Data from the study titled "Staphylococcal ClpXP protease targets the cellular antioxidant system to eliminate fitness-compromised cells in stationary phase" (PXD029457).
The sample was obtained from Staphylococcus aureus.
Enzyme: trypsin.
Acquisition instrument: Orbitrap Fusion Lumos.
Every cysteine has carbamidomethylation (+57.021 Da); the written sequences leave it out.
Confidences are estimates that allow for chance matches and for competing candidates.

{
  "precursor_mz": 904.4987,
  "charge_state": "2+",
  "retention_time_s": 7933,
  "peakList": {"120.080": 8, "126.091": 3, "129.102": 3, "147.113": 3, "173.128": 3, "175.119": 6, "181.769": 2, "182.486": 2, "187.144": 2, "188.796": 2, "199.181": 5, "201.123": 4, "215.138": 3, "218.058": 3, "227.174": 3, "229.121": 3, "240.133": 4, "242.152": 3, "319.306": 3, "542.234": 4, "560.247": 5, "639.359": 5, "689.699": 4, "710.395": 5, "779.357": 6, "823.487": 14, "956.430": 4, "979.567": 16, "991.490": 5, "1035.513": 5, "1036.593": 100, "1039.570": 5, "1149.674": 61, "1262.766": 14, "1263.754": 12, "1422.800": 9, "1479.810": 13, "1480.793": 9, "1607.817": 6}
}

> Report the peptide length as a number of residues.
The peptide has 18 residues.

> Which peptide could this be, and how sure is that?
1. VTGAGCLLGGVIAGFLFR - 99%

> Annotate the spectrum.
120.080 (immonium F), 173.128 (a2), 175.119 (y1), 199.181 (internal LL-CO), 201.123 (b2), 218.058 (internal GC), 227.174 (internal LL), 240.133 (b3-H2O), 242.152 (internal IAG), 639.359 (y5), 710.395 (y6), 823.487 (y7), 979.567 (y9), 1036.593 (y10), 1149.674 (y11), 1262.766 (y12), 1422.800 (y13), 1479.810 (y14)

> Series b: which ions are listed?
b2.

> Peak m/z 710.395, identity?
The peak at m/z 710.395 belongs to y6, i.e. the last 6 residues (AGFLFR), charge 1+.

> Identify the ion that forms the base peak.
Ion y10 is the peak at m/z 1036.593: the last 10 residues (GGVIAGFLFR), charge 1+.

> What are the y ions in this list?
y1, y5, y6, y7, y9, y10, y11, y12, y13 and y14.